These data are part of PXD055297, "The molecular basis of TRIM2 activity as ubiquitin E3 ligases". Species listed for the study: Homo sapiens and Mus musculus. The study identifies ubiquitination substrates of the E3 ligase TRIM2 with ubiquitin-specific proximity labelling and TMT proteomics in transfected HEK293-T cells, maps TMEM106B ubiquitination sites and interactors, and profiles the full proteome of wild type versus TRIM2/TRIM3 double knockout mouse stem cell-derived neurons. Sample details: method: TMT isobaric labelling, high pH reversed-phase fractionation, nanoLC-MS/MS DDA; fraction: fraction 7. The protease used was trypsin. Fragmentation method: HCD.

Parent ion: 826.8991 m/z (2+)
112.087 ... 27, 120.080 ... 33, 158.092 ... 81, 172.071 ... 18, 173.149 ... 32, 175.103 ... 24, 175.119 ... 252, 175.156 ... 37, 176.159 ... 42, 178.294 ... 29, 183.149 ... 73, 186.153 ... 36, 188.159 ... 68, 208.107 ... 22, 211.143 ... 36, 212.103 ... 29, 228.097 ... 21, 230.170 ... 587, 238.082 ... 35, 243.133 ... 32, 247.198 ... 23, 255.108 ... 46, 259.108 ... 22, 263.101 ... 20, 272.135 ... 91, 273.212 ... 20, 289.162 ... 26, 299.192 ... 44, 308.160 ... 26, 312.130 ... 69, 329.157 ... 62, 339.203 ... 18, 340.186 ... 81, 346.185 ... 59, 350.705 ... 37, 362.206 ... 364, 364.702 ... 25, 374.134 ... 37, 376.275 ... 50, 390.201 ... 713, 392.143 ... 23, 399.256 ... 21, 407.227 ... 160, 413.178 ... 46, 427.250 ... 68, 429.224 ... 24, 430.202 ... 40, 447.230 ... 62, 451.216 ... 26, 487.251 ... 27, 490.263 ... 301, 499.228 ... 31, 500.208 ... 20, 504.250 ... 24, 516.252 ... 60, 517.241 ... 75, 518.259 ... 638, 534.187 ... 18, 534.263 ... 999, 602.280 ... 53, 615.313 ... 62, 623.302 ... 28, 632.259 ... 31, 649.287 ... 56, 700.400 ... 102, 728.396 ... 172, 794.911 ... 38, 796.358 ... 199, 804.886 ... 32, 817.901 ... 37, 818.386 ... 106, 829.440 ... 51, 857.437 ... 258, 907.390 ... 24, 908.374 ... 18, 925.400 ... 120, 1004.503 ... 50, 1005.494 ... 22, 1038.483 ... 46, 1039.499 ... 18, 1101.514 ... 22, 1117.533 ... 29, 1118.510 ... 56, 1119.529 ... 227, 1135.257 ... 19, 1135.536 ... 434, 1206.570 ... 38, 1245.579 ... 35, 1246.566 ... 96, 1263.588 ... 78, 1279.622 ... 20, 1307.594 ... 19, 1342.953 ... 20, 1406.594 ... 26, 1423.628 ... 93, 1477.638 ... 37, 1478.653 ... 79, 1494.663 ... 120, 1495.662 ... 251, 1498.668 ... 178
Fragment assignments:
  534.263 y(5)
  390.201 b(1)
  518.259 b(2)
  230.170 tag ion
  1135.536 y(10)
  362.206 a(1)
  490.263 a(2)
  857.437 b(5)
  175.119 y(1)
  1119.529 b(7)
  796.358 y(7)
  728.396 b(4)
  925.400 y(8)
  818.386 prec-NH3²⁺
  700.400 a(4)
  1246.566 y(11)-NH3
  272.135 y(2)-NH3
  158.092 y(1)-NH3
  340.186 internal PIE
  1263.588 y(11)
  517.241 y(5)-NH3
  183.149 internal PI-CO
  447.230 y(4)
  615.313 b(3)
  329.157 y(3)-NH3
  516.252 y(5)-H2O
  346.185 y(3)
  649.287 y(6)
  1118.510 y(10)-NH3
  602.280 internal PIEFD
  829.440 a(5)
  1004.503 b(6)
  1038.483 y(9)
  430.202 y(4)-NH3
  1206.570 b(8)
  817.901 prec-H2O²⁺
  374.134 internal EFD-H2O
  211.143 internal PI
  1245.579 y(11)-H2O
  120.080 imm F
  243.133 internal IE
  632.259 y(6)-NH3
  1117.533 y(10)-H2O
  623.302 y(11)-H2O²⁺
  112.087 imm R-NH3
  487.251 internal PIEF
  289.162 y(2)
  429.224 y(4)-H2O
  907.390 y(8)-H2O
  392.143 internal EFD
  1101.514 b(7)-H2O
  263.101 internal FD
  172.071 internal GN
  908.374 y(8)-NH3
  339.203 internal QPI
Match: [TMT6plex]-C[Carbamidomethyl]QPIEFDSTGNR
Probability: 0.99
Alternatives: none found
Elemental formula: C66[13C]4H110N19[15N]O24S
Theoretical neutral mass: 1651.7827 Da
Error: +0.6 ppm
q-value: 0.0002
Protein match: Integrin alpha-V (Itgav, P43406)
Protein positions: 97-108
Organism: Mus musculus
Precursor neutral mass: 1651.784 Da